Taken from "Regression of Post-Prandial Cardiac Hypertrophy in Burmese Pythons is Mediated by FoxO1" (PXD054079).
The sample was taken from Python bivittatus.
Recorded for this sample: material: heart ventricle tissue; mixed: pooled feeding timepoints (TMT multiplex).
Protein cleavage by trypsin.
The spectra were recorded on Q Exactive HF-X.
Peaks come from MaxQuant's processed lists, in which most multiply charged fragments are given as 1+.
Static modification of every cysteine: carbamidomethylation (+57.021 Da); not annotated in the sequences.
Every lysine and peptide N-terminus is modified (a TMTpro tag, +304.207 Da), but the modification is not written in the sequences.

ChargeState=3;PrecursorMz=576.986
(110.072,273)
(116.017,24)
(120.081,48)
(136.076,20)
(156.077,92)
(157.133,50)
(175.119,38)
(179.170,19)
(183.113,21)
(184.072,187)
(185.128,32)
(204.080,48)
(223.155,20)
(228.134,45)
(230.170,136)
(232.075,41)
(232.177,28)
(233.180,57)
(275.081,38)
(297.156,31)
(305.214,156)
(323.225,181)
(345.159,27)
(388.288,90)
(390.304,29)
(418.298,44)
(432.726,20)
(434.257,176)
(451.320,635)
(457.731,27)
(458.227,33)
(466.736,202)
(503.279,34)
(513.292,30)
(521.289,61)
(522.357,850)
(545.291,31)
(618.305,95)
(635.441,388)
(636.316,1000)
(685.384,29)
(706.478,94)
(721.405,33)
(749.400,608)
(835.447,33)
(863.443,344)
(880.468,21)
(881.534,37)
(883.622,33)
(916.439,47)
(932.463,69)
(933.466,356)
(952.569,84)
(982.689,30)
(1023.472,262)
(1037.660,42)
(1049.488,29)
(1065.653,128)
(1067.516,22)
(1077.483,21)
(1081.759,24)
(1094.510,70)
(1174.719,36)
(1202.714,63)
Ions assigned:
451.32: y1 +K
522.36: y2 +A
635.44: y3 +L
706.48: y4 +A
434.26: b1 +E
521.29: b2 +S
636.32: b3 +D
749.40: b4 +L
863.44: b5 +N
1023.47: b6 +C
1094.51: b7 +A
503.28: b2-H2O
618.31: b3-H2O
1077.48: b7-NH3
721.41: a4
835.45: a5
157.13: int(AL-CO)
185.13: int(AL)
204.08: int(CA-CO)
228.13: int(LN)
232.08: int(CA)
275.08: int(NC)
345.16: int(CAL)
305.21: whole tag
Peptide: ESDLNCALAK (prob. 99%)
Molecular formula: C61[13C]14H127N15[15N]4O24S; Share of listed intensity explained: 65%; Residues the ladder does not order: none